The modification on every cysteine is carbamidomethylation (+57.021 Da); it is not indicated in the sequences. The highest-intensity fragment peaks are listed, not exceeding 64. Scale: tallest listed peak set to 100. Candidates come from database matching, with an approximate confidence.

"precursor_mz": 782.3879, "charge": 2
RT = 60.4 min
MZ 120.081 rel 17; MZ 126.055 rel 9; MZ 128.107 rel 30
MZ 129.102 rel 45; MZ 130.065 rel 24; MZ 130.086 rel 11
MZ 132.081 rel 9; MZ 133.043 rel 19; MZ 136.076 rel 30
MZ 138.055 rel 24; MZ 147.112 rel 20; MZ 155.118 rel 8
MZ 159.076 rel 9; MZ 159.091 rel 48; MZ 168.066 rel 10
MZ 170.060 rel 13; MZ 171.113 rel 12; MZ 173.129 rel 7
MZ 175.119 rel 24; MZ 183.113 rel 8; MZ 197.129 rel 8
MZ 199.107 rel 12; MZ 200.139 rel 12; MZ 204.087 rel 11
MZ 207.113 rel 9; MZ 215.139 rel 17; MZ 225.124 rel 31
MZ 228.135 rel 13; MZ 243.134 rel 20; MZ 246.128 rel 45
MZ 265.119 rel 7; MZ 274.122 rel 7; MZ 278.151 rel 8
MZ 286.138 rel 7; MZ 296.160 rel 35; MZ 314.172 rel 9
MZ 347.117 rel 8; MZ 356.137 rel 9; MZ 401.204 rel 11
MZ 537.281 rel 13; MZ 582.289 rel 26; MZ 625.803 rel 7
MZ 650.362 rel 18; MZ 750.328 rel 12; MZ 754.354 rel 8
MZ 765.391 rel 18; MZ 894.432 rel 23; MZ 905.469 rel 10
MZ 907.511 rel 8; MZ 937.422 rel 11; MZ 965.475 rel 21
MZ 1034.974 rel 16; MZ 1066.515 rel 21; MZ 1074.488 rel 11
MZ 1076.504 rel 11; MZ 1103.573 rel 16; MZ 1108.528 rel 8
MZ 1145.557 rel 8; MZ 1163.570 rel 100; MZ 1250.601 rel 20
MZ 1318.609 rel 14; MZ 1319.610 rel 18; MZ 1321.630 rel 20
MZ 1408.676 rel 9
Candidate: (ac)-LSASPTAEDLGYAAR - medium, 80%
Fragment assignments: y1 at 175.12, y5 at 537.28, y6 at 650.36, y7 at 765.39, y8 at 894.43, y9 at 965.48, y10 at 1066.52, y11 at 1163.57, y11++ at 582.29, y12 at 1250.60, y12++ at 625.80, y13 at 1321.63, y14 at 1408.68, b2 at 243.13, b3 at 314.17, b4 at 401.20, b13 at 1318.61, y11-H2O at 1145.56, b2-H2O at 225.12, b3-H2O at 296.16, a1 at 128.11, a2 at 215.14, internal SA at 159.08, internal LG at 171.11, internal PT at 199.11, internal SPT at 286.14, immonium Y at 136.08, b13 iso1 at 1319.61

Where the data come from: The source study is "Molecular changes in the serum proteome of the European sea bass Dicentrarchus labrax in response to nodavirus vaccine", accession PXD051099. Organism(s): Dicentrarchus labrax. Serum proteins run briefly into SDS-PAGE, excised as a single band, trypsin digested; peptides separated by reverse-phase nanoLC (Vanquish Neo) and analysed label-free on an Orbitrap Exploris 480. The proteins were cleaved with trypsin. The instrument in this experiment was Orbitrap Exploris 480.